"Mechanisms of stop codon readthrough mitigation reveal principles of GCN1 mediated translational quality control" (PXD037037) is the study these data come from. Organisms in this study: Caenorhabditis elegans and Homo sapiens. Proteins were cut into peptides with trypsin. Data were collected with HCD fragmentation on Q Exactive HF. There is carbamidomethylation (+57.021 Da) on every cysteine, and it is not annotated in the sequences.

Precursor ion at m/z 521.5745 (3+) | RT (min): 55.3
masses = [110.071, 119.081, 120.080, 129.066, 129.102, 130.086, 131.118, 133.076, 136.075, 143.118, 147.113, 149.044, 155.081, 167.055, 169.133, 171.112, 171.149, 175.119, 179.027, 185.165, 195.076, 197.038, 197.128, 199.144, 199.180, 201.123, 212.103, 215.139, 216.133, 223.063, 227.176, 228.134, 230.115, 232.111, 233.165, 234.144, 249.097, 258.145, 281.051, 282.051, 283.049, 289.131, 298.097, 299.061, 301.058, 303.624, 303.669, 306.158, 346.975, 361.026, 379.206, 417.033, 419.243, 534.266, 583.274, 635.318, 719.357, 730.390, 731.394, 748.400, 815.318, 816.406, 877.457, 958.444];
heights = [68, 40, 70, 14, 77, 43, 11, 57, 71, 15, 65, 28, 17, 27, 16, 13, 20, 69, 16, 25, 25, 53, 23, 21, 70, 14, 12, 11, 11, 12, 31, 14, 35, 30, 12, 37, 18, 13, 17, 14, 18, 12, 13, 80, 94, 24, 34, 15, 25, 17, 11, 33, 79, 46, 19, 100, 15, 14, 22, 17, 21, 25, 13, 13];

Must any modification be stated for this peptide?
Yes. Modification list: oxidation on M5.

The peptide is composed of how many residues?
12 residues long.

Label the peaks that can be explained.
immonium H at 110.07 | y1 at 175.12 | y2-NH3 at 289.13 | y2 at 306.16 | b3 at 379.21 | y3 at 419.24 | y4 at 534.27 | y5 at 635.32 | y6-H2O at 730.39 | y6 at 748.40 | b6 at 815.32 | y7 at 877.46

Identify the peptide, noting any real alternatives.
LQHCM(+15.99)ELTDLMR (confidence 0.99)

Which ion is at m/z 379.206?
The signal at m/z 379.206 corresponds to b3, namely the first 3 residues (LQH), charge 1+.

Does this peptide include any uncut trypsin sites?
No site was missed.